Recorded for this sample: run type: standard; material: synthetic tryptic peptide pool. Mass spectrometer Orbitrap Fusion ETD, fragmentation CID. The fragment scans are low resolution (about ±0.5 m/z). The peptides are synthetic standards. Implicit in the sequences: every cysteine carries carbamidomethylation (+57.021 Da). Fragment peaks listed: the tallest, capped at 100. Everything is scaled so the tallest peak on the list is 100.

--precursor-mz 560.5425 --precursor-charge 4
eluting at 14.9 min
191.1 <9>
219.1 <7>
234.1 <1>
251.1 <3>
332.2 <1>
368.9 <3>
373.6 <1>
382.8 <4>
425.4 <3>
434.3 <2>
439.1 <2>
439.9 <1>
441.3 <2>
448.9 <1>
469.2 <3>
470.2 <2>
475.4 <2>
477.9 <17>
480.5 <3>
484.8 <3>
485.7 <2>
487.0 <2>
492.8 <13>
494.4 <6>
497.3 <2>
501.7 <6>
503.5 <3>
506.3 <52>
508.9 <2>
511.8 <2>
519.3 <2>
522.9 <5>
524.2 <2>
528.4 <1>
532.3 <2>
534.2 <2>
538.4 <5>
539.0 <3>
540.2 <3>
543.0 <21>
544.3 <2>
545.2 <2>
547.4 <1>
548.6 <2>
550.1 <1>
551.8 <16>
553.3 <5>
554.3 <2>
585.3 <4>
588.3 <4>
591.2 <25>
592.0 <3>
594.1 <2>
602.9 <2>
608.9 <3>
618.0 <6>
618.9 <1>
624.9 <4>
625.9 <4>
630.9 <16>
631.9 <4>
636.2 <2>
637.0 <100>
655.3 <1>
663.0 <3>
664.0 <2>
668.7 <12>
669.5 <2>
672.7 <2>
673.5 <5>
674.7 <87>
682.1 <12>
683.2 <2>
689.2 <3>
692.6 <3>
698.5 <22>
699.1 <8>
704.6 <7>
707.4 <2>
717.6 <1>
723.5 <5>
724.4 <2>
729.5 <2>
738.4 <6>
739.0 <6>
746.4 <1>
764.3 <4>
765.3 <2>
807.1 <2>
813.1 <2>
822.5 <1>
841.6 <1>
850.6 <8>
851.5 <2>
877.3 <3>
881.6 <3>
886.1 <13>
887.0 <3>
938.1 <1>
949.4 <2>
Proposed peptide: AFIHASHLQEHQRIHTGEK - near certain
Mods: none | Monoisotopic mass: 2238.1406 Da | Precursor error: +0.1 ppm | Share of listed intensity explained: 34% | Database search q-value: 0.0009 | Residues whose order the peaks leave open: A1-F2, I3-H4, E10-E18
Peaks accounted for: 674.7 [y17+++] | 591.2 [y15+++] | 698.5 [b18+++] | 492.8 [y12+++] | 886.1 [y15++] | 682.1 [y11++] | 191.1 [a2] | 850.6 [y14++] | 219.1 [b2] | 738.4 [y12++] | 618.0 [y10++] | 764.3 [b7] | 469.2 [b4] | 540.2 [b5] | 807.1 [y13++] | 765.3 [b7 isotope]